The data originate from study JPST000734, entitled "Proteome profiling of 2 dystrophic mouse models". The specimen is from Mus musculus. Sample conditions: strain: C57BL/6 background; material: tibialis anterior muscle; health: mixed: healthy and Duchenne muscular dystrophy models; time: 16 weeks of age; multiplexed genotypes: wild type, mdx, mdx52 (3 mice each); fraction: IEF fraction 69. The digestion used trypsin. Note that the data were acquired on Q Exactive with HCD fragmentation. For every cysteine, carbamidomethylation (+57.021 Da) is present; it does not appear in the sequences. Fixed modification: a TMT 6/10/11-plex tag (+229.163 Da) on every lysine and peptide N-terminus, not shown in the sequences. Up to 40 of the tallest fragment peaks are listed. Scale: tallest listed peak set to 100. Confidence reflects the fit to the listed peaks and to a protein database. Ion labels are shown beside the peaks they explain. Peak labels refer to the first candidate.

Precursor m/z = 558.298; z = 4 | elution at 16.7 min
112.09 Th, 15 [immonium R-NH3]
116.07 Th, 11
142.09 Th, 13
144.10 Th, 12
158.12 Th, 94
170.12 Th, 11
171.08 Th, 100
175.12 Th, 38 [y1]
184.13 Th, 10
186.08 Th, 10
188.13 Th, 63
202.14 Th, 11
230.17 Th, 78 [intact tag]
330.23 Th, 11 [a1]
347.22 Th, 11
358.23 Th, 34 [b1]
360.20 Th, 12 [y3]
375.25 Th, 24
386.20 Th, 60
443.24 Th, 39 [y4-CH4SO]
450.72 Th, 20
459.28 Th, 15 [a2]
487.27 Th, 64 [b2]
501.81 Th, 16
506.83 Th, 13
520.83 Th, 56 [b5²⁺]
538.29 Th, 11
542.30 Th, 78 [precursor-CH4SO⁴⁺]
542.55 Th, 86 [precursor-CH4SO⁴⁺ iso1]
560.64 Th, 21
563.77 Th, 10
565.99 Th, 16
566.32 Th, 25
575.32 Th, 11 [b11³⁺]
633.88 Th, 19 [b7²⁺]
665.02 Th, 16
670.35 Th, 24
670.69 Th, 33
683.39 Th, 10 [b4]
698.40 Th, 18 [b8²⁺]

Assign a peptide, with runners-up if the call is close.
QEPVKPEEGRDM[+15.9949]ANR
Confidence: 0.99
Competing matches: none in contention

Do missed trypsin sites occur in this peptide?
1, C-terminal to R10.

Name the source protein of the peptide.
Transforming protein RhoA (Rhoa, Q9QUI0), residues 136 to 150.

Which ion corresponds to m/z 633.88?
Assignment for m/z 633.88: b7²⁺, i.e. the first 7 residues (QEPVKPE), charge 2+.